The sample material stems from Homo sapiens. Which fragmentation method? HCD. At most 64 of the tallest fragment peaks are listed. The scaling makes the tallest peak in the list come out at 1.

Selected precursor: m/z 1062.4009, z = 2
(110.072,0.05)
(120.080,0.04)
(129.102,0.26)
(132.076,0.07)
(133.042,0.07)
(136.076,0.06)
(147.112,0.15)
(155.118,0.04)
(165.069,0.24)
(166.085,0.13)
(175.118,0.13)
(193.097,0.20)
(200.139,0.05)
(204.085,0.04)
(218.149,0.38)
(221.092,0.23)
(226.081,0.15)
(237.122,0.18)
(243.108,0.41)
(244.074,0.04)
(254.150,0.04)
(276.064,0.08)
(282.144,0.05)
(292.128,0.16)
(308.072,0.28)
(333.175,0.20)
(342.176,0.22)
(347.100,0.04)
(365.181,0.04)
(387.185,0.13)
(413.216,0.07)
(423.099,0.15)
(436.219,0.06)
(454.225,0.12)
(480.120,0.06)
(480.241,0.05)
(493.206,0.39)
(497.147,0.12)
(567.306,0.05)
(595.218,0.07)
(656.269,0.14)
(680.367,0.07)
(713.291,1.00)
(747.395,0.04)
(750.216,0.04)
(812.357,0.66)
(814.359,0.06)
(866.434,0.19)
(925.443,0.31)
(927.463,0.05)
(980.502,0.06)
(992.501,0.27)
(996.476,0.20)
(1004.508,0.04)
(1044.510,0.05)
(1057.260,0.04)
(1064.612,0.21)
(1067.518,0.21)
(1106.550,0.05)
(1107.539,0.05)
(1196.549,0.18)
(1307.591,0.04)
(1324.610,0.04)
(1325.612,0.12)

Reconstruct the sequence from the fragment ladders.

The precursor sits at m/z 1062.4009 with charge 2+, so the neutral mass is 2122.787 Da.

y ladder as read from the C-terminus, with water plus a proton (19.018) as the base:
y1 147.112: +128.094 = K
y2 218.149: +71.037 = A
y3 333.175: +115.026 = D
y4 493.206: +160.031 = C(+57.02)
y5 656.269: +163.063 = Y
y6 713.291: +57.022 = G
y7 812.357: +99.066 = V
y8 925.443: +113.086 = L/I
y9 996.476: +71.033 = A
y10 1067.518: +71.042 = A
y11 1196.549: +129.031 = E
y12 1324.610: +128.061 = Q
Delta mass, final y ion to intact peptide (MH+): 799.18 = an unassigned stretch

b ions read from the N-terminal end; the starting point is a proton (1.007):
b2 308.072: +307.065 = possibly C(+57.02) + M(+15.99)
b3 423.099: +115.027 = D
b4 480.120: +57.021 = G

From b 480.120, y 1324.610 and the neutral mass: 320.07 = possibly C(+57.02) + C(+57.02)

So far the sequence reads {307.065}DG{320.07}QEAALVGYC(cam)DAK, with masses in place of the unread parts. Read L as L or I.

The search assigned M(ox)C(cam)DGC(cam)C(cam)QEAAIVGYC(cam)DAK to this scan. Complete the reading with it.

307.065: M(ox)C(cam), 307.066 by calculation
320.07: C(cam)C(cam), 320.061 by calculation
Calculated mass 2122.789 Da; observed 2122.787 Da.

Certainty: 99%
Matched peaks: y6 713.291, y7 812.357, y4 493.206, y2 218.149, y8 925.443, b2 308.072, y1-H2O 129.102, int(GY) 221.092, y10 1067.518, int(GY-CO) 193.097, y9 996.476, y3 333.175, y11 1196.549, y1 147.112, b3 423.099, y5 656.269, int(C(cam)D) 276.064, imm(C(cam)) 133.042, imm(Y) 136.076, b4 480.120, y2-H2O 200.139, int(C(cam)DA) 347.100, y12-NH3 1307.591, b2-CH4SO 244.074, y12 1324.610